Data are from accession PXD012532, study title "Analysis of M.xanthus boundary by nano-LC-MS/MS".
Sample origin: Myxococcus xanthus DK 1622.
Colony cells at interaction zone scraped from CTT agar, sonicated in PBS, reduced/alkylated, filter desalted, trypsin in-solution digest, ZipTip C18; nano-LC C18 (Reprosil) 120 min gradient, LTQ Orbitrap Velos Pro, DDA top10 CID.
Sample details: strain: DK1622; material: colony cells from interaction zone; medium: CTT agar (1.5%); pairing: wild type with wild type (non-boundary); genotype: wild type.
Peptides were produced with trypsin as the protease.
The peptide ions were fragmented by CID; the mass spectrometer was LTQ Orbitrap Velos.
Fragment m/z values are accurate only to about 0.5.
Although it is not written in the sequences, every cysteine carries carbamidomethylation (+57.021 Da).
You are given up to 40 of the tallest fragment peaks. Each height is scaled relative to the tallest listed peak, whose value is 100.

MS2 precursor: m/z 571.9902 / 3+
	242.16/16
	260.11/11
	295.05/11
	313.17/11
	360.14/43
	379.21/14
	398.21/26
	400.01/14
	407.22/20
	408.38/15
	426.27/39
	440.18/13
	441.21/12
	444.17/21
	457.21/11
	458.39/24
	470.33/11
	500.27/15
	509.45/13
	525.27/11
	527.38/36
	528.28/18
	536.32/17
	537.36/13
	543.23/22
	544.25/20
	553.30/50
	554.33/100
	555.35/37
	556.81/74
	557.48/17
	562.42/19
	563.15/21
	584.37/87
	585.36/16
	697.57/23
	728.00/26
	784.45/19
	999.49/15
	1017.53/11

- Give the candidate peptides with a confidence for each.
  #1 LQNLGDFGATLGGPILK | 0.99

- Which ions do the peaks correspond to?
  242.16	b2
260.11	y2
400.01	y8(2+)
470.33	y4
500.27	b10-H2O(2+)
509.45	b10(2+) or y5-H2O
527.38	y5
556.81	b11-H2O(2+)
584.37	y6
585.36	y6 M+1
697.57	y7
728.00	b15(2+) or y15-H2O(2+)
784.45	b16(2+)
999.49	b10-H2O
1017.53	b10